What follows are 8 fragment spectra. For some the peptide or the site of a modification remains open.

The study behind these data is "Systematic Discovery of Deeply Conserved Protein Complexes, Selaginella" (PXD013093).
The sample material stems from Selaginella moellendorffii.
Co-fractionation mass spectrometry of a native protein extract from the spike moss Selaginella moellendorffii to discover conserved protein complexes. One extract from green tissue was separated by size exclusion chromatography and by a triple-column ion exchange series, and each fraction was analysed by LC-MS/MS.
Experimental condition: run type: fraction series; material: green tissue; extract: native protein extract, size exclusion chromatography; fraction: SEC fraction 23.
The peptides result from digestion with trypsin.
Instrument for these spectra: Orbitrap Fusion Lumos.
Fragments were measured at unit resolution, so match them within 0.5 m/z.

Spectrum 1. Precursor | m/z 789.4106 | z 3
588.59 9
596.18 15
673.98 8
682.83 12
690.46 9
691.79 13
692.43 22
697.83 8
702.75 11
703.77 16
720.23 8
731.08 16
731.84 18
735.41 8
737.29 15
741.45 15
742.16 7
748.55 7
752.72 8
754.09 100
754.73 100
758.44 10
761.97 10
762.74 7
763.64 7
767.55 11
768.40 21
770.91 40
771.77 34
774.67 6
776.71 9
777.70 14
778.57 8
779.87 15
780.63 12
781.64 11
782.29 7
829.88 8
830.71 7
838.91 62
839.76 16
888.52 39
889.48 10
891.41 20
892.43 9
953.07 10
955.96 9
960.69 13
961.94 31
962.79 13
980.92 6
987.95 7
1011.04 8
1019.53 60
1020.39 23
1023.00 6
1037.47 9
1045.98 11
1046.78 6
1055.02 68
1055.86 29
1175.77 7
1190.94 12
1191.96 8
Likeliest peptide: SGIADM(ox)VN(deam)TGGRPGGSITASLFLK (confidence 50%)
Matched peaks:
588.59 9 ?
596.18 15 y12++
673.98 8 y13++
682.83 12 ?
690.46 9 b7
691.79 13 ?
692.43 22 ?
697.83 8 ?
702.75 11 y14++
703.77 16 ?
720.23 8 ?
731.08 16 y15++
731.84 18 ?
735.41 8 ?
737.29 15 ?
741.45 15 ?
742.16 7 ?
748.55 7 ?
752.72 8 ?
754.09 100 ?
754.73 100 ?
758.44 10 ?
761.97 10 ?
762.74 7 ?
763.64 7 ?
767.55 11 ?
768.40 21 ?
770.91 40 ?
771.77 34 ?
774.67 6 ?
776.71 9 ?
777.70 14 ?
778.57 8 ?
779.87 15 ?
780.63 12 ?
781.64 11 ?
782.29 7 ?
829.88 8 ?
830.71 7 ?
838.91 62 y17++
839.76 16 ?
888.52 39 y18++
889.48 10 ?
891.41 20 ?
892.43 9 ?
953.07 10 ?
955.96 9 ?
960.69 13 ?
961.94 31 y19++
962.79 13 ?
980.92 6 ?
987.95 7 ?
1011.04 8 ?
1019.53 60 y20++
1020.39 23 ?
1023.00 6 ?
1037.47 9 ?
1045.98 11 ?
1046.78 6 ?
1055.02 68 y21++
1055.86 29 ?
1175.77 7 ?
1190.94 12 ?
1191.96 8 ?

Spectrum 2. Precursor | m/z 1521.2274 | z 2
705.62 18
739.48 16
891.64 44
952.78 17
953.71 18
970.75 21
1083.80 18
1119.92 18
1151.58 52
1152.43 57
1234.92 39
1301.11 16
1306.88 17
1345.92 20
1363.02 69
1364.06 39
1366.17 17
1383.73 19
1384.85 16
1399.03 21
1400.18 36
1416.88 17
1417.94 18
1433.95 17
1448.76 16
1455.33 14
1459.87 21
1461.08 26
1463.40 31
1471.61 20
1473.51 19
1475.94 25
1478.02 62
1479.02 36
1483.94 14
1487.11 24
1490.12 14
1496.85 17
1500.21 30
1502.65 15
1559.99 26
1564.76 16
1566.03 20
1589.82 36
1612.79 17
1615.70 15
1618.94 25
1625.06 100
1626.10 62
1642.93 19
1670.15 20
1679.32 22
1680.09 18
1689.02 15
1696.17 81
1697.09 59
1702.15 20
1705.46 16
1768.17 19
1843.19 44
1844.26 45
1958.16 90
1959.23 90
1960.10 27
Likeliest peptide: TVDLNDVNVIDFAFDGADEVDASMNLIK picked at isotope +1 (confidence 90%)
Theoretical neutral mass: 3039.4383 Da
Matched peaks:
705.62 18 y6
739.48 16 ?
891.64 44 y8
952.78 17 b9-H2O
953.71 18 b9-NH3
970.75 21 b9
1083.80 18 b10
1119.92 18 y10
1151.58 52 ?
1152.43 57 ?
1234.92 39 y11
1301.11 16 ?
1306.88 17 y24++
1345.92 20 b12
1363.02 69 y13
1364.06 39 y13 isotope
1366.17 17 ?
1383.73 19 ?
1384.85 16 ?
1399.03 21 b13-H2O
1400.18 36 ?
1416.88 17 b13
1417.94 18 b13 isotope
1433.95 17 ?
1448.76 16 ?
1455.33 14 ?
1459.87 21 ?
1461.08 26 ?
1463.40 31 ?
1471.61 20 ?
1473.51 19 ?
1475.94 25 ?
1478.02 62 y14
1479.02 36 y14 isotope
1483.94 14 ?
1487.11 24 ?
1490.12 14 ?
1496.85 17 ?
1500.21 30 ?
1502.65 15 ?
1559.99 26 ?
1564.76 16 ?
1566.03 20 ?
1589.82 36 ?
1612.79 17 ?
1615.70 15 ?
1618.94 25 ?
1625.06 100 y15
1626.10 62 y15 isotope
1642.93 19 ?
1670.15 20 ?
1679.32 22 ?
1680.09 18 ?
1689.02 15 ?
1696.17 81 y16
1697.09 59 y16 isotope
1702.15 20 ?
1705.46 16 ?
1768.17 19 ?
1843.19 44 y17
1844.26 45 y17 isotope
1958.16 90 y18
1959.23 90 y18 isotope
1960.10 27 ?

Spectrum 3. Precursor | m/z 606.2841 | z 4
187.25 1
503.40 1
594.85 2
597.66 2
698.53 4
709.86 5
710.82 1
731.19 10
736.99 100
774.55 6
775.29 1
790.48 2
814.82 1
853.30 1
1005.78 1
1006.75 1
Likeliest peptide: TLDSYHGDDFHQPNFQTASIK picked at isotope +1 (confidence 60%)
Matched peaks:
187.25 1 ?
503.40 1 ?
594.85 2 ?
597.66 2 ?
698.53 4 ?
709.86 5 y12++
710.82 1 ?
731.19 10 ?
736.99 100 ?
774.55 6 b7
775.29 1 ?
790.48 2 ?
814.82 1 ?
853.30 1 ?
1005.78 1 ?
1006.75 1 ?

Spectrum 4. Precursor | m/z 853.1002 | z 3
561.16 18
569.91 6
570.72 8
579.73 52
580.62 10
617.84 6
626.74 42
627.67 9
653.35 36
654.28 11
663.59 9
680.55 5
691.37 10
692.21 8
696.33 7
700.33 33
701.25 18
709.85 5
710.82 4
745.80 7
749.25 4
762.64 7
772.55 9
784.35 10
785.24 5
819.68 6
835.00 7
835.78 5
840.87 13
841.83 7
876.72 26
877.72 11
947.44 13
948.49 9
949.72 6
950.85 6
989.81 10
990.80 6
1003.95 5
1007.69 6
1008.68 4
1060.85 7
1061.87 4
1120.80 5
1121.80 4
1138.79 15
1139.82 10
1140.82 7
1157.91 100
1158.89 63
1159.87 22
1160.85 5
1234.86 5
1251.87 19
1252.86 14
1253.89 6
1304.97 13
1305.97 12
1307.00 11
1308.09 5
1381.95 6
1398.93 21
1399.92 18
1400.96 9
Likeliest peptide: LYQM(ox)QSN(deam)GSLLFPAINVNDSVTK picked at isotope +1 (confidence 50%); alternatively LYQM(ox)QSNGSLLFPAINVNDSVTK picked at isotope +2 (confidence 30%); alternatively LYQM(ox)QSNGSLLFPAIN(deam)VNDSVTK picked at isotope +1 (confidence 5%)
Matched peaks (top candidate):
561.16 18 ?
569.91 6 ?
570.72 8 y11-H2O++ or b10++
579.73 52 y11++
580.62 10 ?
617.84 6 ?
626.74 42 b11++
627.67 9 ?
653.35 36 ?
654.28 11 ?
663.59 9 y6
680.55 5 b5
691.37 10 ?
692.21 8 ?
696.33 7 ?
700.33 33 b12++
701.25 18 ?
709.85 5 y13++
710.82 4 ?
745.80 7 ?
749.25 4 b13++
762.64 7 y7
772.55 9 ?
784.35 10 ?
785.24 5 ?
819.68 6 ?
835.00 7 ?
835.78 5 ?
840.87 13 ?
841.83 7 ?
876.72 26 y8
877.72 11 y8 isotope
947.44 13 ?
948.49 9 ?
949.72 6 ?
950.85 6 ?
989.81 10 y9
990.80 6 y9 isotope
1003.95 5 ?
1007.69 6 ?
1008.68 4 ?
1060.85 7 y10
1061.87 4 y10 isotope
1120.80 5 ?
1121.80 4 ?
1138.79 15 ?
1139.82 10 ?
1140.82 7 ?
1157.91 100 y11
1158.89 63 y11 isotope
1159.87 22 ?
1160.85 5 ?
1234.86 5 b11-H2O
1251.87 19 ?
1252.86 14 ?
1253.89 6 ?
1304.97 13 y12
1305.97 12 y12 isotope
1307.00 11 ?
1308.09 5 ?
1381.95 6 b12-H2O
1398.93 21 ?
1399.92 18 ?
1400.96 9 ?

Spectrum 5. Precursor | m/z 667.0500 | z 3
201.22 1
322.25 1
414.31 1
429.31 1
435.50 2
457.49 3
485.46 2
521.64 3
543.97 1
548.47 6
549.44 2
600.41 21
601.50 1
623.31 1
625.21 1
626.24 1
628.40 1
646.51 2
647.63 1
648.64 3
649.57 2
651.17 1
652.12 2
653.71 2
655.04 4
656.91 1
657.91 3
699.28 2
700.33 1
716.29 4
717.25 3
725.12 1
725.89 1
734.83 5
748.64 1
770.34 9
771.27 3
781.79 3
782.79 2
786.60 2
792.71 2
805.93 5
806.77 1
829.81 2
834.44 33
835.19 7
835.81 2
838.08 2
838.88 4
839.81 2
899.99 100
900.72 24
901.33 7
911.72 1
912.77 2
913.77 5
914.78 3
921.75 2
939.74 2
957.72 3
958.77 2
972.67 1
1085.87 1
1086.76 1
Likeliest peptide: SIMGAAAEIIKPVTLELGGK picked at isotope +1 (confidence 99%)
Theoretical neutral mass: 1997.1231 Da
Matched peaks:
201.22 1 ?
322.25 1 ?
414.31 1 ?
429.31 1 ?
435.50 2 ?
457.49 3 y9++
485.46 2 ?
521.64 3 y10++
543.97 1 ?
548.47 6 ?
549.44 2 ?
600.41 21 y18+++
601.50 1 ?
623.31 1 ?
625.21 1 ?
626.24 1 ?
628.40 1 ?
646.51 2 ?
647.63 1 ?
648.64 3 ?
649.57 2 ?
651.17 1 ?
652.12 2 ?
653.71 2 ?
655.04 4 ?
656.91 1 ?
657.91 3 ?
699.28 2 ?
700.33 1 ?
716.29 4 ?
717.25 3 ?
725.12 1 ?
725.89 1 ?
734.83 5 y14++
748.64 1 ?
770.34 9 y15++
771.27 3 ?
781.79 3 ?
782.79 2 ?
786.60 2 ?
792.71 2 ?
805.93 5 y16++
806.77 1 ?
829.81 2 ?
834.44 33 y17++
835.19 7 ?
835.81 2 ?
838.08 2 ?
838.88 4 ?
839.81 2 ?
899.99 100 y18++
900.72 24 ?
901.33 7 ?
911.72 1 ?
912.77 2 ?
913.77 5 y9
914.78 3 y9 isotope
921.75 2 ?
939.74 2 ?
957.72 3 b10
958.77 2 b10 isotope
972.67 1 ?
1085.87 1 ?
1086.76 1 ?

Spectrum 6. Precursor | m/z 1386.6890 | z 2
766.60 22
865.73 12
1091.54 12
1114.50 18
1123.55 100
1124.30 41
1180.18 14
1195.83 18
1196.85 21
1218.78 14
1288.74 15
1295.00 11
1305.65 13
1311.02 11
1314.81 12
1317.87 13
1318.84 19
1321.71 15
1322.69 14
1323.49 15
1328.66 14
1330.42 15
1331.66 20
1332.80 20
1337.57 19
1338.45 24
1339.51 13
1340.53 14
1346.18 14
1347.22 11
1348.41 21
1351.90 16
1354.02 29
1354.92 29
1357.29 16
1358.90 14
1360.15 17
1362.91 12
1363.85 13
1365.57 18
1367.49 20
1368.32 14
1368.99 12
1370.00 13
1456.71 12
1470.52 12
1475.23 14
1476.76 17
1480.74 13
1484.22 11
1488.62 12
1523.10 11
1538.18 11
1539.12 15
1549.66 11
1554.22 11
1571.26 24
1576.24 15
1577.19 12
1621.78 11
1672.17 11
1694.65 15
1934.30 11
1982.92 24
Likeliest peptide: none found

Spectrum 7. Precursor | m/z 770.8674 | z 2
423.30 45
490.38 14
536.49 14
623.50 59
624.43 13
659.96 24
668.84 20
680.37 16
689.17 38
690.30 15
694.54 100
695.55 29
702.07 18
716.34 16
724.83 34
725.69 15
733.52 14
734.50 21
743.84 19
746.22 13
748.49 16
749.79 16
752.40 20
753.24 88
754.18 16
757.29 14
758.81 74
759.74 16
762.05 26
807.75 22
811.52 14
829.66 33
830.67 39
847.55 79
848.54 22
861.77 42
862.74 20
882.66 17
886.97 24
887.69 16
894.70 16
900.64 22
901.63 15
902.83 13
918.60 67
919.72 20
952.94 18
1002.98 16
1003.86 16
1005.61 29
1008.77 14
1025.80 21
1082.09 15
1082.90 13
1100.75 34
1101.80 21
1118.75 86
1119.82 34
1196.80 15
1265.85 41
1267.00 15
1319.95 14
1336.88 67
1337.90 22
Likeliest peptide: GGETSTNSIASIFAW (confidence 99%)
Theoretical neutral mass: 1539.7205 Da
Matched peaks:
423.30 45 y3
490.38 14 ?
536.49 14 y4
623.50 59 y5
624.43 13 y5 isotope
659.96 24 ?
668.84 20 ?
680.37 16 ?
689.17 38 ?
690.30 15 ?
694.54 100 y6
695.55 29 y6 isotope
702.07 18 ?
716.34 16 ?
724.83 34 ?
725.69 15 ?
733.52 14 ?
734.50 21 b8
743.84 19 ?
746.22 13 ?
748.49 16 ?
749.79 16 ?
752.40 20 ?
753.24 88 ?
754.18 16 ?
757.29 14 ?
758.81 74 ?
759.74 16 ?
762.05 26 precursor-H2O++
807.75 22 y7
811.52 14 ?
829.66 33 ?
830.67 39 ?
847.55 79 b9
848.54 22 b9 isotope
861.77 42 ?
862.74 20 ?
882.66 17 ?
886.97 24 ?
887.69 16 ?
894.70 16 y8
900.64 22 b10-H2O
901.63 15 b10-H2O isotope
902.83 13 ?
918.60 67 b10
919.72 20 b10 isotope
952.94 18 ?
1002.98 16 ?
1003.86 16 ?
1005.61 29 b11
1008.77 14 y9
1025.80 21 ?
1082.09 15 ?
1082.90 13 ?
1100.75 34 ?
1101.80 21 ?
1118.75 86 b12
1119.82 34 b12 isotope
1196.80 15 y11
1265.85 41 b13
1267.00 15 b13 isotope
1319.95 14 ?
1336.88 67 b14
1337.90 22 b14 isotope

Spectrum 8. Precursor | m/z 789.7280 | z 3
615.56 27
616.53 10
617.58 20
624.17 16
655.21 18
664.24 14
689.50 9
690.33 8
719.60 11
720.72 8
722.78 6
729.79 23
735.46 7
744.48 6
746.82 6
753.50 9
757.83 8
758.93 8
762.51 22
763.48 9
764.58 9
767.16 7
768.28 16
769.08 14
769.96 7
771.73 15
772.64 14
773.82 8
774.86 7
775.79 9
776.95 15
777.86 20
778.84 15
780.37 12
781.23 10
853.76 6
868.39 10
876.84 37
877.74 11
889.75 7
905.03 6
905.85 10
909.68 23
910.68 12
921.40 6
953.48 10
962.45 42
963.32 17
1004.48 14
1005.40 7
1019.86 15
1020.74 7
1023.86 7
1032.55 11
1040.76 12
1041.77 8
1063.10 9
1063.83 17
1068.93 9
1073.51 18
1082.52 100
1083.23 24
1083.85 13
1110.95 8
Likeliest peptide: AGLSDPNRPIASFMFM(ox)GPTGVGK picked at isotope +1 (confidence 70%); alternatively AGLSDPN(deam)RPIASFMFM(ox)GPTGVGK (confidence 25%)
Matched peaks (top candidate):
615.56 27 y7
616.53 10 y7 isotope
617.58 20 ?
624.17 16 ?
655.21 18 ?
664.24 14 b13++
689.50 9 ?
690.33 8 ?
719.60 11 ?
720.72 8 ?
722.78 6 ?
729.79 23 ?
735.46 7 ?
744.48 6 y8-H2O
746.82 6 ?
753.50 9 ?
757.83 8 ?
758.93 8 ?
762.51 22 y8
763.48 9 y8 isotope
764.58 9 ?
767.16 7 ?
768.28 16 ?
769.08 14 ?
769.96 7 ?
771.73 15 ?
772.64 14 ?
773.82 8 ?
774.86 7 ?
775.79 9 ?
776.95 15 ?
777.86 20 ?
778.84 15 ?
780.37 12 ?
781.23 10 ?
853.76 6 ?
868.39 10 ?
876.84 37 b16++
877.74 11 ?
889.75 7 ?
905.03 6 ?
905.85 10 ?
909.68 23 y9
910.68 12 y9 isotope
921.40 6 ?
953.48 10 ?
962.45 42 y18++
963.32 17 ?
1004.48 14 ?
1005.40 7 ?
1019.86 15 y19++
1020.74 7 ?
1023.86 7 ?
1032.55 11 b20++
1040.76 12 y10
1041.77 8 y10 isotope
1063.10 9 y20++
1063.83 17 ?
1068.93 9 ?
1073.51 18 ?
1082.52 100 ?
1083.23 24 ?
1083.85 13 ?
1110.95 8 b22++ or y21-H2O++